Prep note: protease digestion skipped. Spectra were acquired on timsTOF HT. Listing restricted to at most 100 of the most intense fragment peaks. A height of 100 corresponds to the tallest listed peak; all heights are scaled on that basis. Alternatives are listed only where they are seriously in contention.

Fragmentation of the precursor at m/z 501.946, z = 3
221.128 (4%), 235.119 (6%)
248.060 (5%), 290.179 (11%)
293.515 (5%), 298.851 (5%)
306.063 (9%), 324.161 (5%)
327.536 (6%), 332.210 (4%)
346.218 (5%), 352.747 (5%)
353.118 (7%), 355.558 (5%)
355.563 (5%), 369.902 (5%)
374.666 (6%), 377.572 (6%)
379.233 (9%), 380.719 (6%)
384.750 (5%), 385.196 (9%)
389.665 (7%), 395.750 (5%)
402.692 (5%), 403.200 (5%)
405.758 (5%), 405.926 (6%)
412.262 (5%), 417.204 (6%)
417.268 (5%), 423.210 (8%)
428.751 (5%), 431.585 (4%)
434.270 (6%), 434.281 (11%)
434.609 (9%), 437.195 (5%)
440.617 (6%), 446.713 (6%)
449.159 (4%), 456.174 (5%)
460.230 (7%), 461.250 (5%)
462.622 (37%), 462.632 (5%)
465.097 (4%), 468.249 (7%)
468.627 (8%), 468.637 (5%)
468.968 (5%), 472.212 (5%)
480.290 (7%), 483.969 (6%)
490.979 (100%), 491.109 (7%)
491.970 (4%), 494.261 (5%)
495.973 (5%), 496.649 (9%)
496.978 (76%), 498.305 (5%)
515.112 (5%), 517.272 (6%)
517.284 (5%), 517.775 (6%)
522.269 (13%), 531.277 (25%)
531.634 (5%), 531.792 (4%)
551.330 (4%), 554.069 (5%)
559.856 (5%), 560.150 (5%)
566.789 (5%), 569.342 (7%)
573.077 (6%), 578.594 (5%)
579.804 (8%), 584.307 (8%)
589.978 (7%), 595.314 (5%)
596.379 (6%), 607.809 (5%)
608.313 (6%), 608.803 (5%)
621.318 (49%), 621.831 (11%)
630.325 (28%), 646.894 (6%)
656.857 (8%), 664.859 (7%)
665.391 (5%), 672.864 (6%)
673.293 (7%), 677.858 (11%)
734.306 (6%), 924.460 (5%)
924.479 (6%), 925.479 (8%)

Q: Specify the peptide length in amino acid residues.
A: The peptide has 13 residues.

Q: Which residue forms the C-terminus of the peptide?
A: Residue: leucine or isoleucine (L/I).

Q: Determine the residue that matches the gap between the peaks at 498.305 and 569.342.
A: Between the peaks lies a gap of 71.037, matching alanine (A), for which the residue mass is 71.037.

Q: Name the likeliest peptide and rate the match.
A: ELRVAPEEHPTLL [confident, 99%]

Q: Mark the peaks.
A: y8++ (468.25), b4-H2O+ (480.29), b4+ (498.31), b9-H2O++ (522.27), b9++ (531.28), b5-H2O+ (551.33), b5+ (569.34), b10++ (579.80), b11-H2O++ (621.32), b11++ (630.33), b12-H2O++ (677.86), b8+ (924.48)

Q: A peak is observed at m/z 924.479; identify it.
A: m/z 924.479 is due to b8+, that is, the first 8 residues (ELRVAPEE), charge 1+.

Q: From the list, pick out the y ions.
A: y8.